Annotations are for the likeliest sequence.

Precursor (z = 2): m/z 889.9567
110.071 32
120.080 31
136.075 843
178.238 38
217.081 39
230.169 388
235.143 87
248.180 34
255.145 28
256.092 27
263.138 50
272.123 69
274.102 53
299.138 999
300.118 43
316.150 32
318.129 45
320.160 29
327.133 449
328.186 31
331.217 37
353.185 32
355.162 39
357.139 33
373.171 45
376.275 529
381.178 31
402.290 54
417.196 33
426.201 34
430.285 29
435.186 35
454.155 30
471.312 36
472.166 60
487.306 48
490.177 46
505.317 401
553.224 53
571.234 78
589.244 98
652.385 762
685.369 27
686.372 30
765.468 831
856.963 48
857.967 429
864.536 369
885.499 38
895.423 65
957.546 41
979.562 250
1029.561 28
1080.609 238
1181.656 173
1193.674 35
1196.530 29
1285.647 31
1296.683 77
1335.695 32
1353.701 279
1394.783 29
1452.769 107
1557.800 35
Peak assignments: y1 at 376.275, y2 at 505.317, y3 at 652.385, y4 at 765.468, y5 at 864.536, y6 at 979.562, y7 at 1080.609, y8 at 1181.656, y9 at 1296.683, y10 at 1353.701, y11 at 1452.769, b2 at 327.133, b3 at 426.201, y2-18 at 487.306, y10-18 at 1335.695, a2 at 299.138, internal DT at 217.081, internal YV-28 at 235.143, internal GDT-18 at 256.092, internal YV at 263.138, internal VGD at 272.123, internal GDT at 274.102, internal DTT-18 at 300.118, internal TDV at 316.150, internal DTT at 318.129, internal YVG at 320.160, internal DVL at 328.186, internal VGDT at 373.171, internal TTDV at 417.196, internal YVGD at 435.186, immonium F at 120.080, immonium Y at 136.075, intact tag at 230.169
Top candidate: YYVGDTTDVLFEK[+229.1629]
Estimated probability: 99%
Runners-up: none
Molecular formula: C80[13C]4H124N15[15N]O26
Theoretical neutral mass: 1777.8977 Da
Error: +0.6 ppm
Intensity explained: 82%
Bond coverage: 11 of 12
Taxon: Felis catus
Measured neutral mass: 1777.899 Da
Residues whose order the peaks leave open: none

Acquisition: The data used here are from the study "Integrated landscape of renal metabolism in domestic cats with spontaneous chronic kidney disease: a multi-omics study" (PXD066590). The biological source of the sample is Felis catus. Recorded for this sample: material: kidney cortex. Cleaved with trypsin. Tandem mass spectra were obtained on Orbitrap Fusion Lumos.